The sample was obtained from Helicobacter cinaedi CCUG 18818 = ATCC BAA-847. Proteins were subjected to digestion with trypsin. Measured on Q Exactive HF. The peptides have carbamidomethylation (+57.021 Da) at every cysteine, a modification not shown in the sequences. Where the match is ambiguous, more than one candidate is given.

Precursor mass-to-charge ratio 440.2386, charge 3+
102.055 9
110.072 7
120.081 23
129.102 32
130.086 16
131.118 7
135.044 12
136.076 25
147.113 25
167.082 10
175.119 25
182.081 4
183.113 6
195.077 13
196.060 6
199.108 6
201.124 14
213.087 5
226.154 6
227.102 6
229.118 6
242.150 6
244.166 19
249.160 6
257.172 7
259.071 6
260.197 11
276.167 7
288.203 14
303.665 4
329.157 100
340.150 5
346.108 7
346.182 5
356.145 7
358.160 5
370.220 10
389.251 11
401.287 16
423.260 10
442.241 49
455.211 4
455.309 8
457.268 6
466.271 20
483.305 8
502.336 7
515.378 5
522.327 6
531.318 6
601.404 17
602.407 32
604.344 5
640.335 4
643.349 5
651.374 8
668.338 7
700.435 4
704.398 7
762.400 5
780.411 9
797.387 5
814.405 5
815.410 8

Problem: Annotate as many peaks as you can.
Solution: y1+ (147.113); y2+ (260.197); y3+ (423.260); y4+ (522.327); y5+ (651.374); y6+ (780.411); b3+ (329.157); b4+ (442.241); b6+ (668.338); b7+ (797.387); y1-H2O+ (129.102); y1-NH3+ (130.086); y6-H2O+ (762.400); internal EEV-H2O (340.150); internal PEE (356.145); internal EEV (358.160); internal DIPE (455.211); immonium E (102.055); immonium Y (136.076)

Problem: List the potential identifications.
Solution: RGDIPEEVYIK
Reliability: confident

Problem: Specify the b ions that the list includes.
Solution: b3, b4, b6 and b7.